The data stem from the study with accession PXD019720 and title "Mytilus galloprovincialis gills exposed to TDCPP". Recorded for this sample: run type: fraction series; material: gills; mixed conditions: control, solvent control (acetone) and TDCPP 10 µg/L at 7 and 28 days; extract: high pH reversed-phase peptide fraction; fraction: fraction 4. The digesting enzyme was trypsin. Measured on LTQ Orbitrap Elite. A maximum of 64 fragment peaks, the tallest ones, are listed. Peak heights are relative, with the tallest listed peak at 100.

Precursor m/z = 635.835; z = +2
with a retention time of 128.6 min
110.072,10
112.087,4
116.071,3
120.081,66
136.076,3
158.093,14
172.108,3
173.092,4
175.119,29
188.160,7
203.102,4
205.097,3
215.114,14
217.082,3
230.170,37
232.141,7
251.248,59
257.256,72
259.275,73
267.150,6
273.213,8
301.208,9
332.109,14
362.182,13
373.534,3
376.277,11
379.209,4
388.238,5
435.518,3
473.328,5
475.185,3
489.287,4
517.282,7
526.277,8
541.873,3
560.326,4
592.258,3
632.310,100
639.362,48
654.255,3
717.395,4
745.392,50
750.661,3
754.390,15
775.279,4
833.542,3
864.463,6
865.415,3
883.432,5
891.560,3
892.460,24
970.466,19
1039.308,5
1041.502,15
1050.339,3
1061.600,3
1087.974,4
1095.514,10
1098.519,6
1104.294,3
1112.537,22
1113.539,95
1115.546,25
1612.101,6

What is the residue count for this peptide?
Number of residues: 9.

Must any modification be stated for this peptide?
Yes, list a TMT 6/10/11-plex tag on the N-terminus.

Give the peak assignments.
m/z 175.119: y1
m/z 232.141: y2
m/z 379.209: y3
m/z 526.277: y4
m/z 639.362: y5
m/z 754.390: y6
m/z 883.432: y7
m/z 970.466: y8
m/z 301.208: b1
m/z 388.238: b2
m/z 517.282: b3
m/z 632.310: b4
m/z 745.392: b5
m/z 892.460: b6
m/z 158.093: y1-NH3
m/z 215.114: y2-NH3
m/z 362.182: y3-NH3
m/z 865.415: y7-H2O
m/z 273.213: a1
m/z 489.287: a3
m/z 717.395: a5
m/z 864.463: a6
m/z 205.097: FG internal
m/z 217.082: SE internal
m/z 332.109: SED internal
m/z 112.087: immonium R-NH3
m/z 120.081: immonium F
m/z 230.170: intact tag

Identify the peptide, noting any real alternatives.
(+229.16)-ASEDIFFGR
P(correct): 0.99

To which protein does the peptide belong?
AFG3 family protein (MGAL_10B040840, A0A8B6DJM9), residues 613 to 621.

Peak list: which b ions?
b1, b2, b3, b4, b5 and b6.

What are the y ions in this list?
y1, y2, y3, y4, y5, y6, y7 and y8.